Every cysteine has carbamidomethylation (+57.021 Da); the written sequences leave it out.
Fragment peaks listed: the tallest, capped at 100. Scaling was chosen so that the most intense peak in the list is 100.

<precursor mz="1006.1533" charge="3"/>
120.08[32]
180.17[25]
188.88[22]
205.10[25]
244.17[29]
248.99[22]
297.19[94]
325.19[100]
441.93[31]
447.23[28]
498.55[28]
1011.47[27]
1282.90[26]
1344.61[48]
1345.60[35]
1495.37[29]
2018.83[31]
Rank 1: GFLEVSNSPLSEEAVLGFEYGMSIESPK
Estimated confidence: 0.60
Not ruled out: other [0.40]
Interpreted peaks: immonium F (120.08) | b_2 (205.10) | y_2 (244.17) | b_4 (447.23) | y_9 (1011.47) | y_12 (1344.61)

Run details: The specimen is from Homo sapiens. Conditions of this sample: run type: fraction series; material: kidney cortex biopsy, pooled; fraction: gel slice 08. Digestion was done with trypsin. Mass spectrometer used: Q Exactive HF.